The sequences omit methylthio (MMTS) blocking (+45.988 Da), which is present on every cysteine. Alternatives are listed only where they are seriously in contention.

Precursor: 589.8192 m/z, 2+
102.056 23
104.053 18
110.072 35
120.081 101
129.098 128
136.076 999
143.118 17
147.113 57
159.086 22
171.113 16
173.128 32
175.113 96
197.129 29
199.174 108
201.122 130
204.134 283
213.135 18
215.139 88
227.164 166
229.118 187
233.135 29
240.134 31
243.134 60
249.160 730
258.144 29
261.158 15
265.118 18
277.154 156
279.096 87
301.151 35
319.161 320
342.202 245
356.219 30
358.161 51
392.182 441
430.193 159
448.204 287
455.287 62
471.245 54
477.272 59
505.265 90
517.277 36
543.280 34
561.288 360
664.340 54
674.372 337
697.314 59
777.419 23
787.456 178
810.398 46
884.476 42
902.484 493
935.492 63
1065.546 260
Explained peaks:
y1: 147.113
y2: 204.134
y3: 319.161
y4: 448.204
y5: 561.288
y6: 674.372
y7: 787.456
y8: 902.484
y9: 1065.546
b2: 277.154
b3: 392.182
b4: 505.265
y3-H2O: 301.151
y4-H2O: 430.193
y5-H2O: 543.280
y8-H2O: 884.476
a2: 249.160
a4: 477.272
internal DI-CO: 201.122
internal LE-CO: 215.139
internal DI: 229.118
internal LE: 243.134
internal YD: 279.096
internal DIL: 342.202
internal LLE: 356.219
internal LED: 358.161
internal DILL: 455.287
internal LLED: 471.245
immonium E: 102.056
immonium Y: 136.076
Rank 1: IYDILLEDGK, probability 0.99
Calculated monoisotopic mass: 1177.6231 Da; Matched intensity: 84%; Cleavages seen: 9 of 9; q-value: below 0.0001; Order taken from the database: none

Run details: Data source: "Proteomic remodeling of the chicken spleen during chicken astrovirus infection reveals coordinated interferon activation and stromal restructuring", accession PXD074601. Taxon: Gallus gallus. For digestion, trypsin was used. The measurements were made on Q Exactive.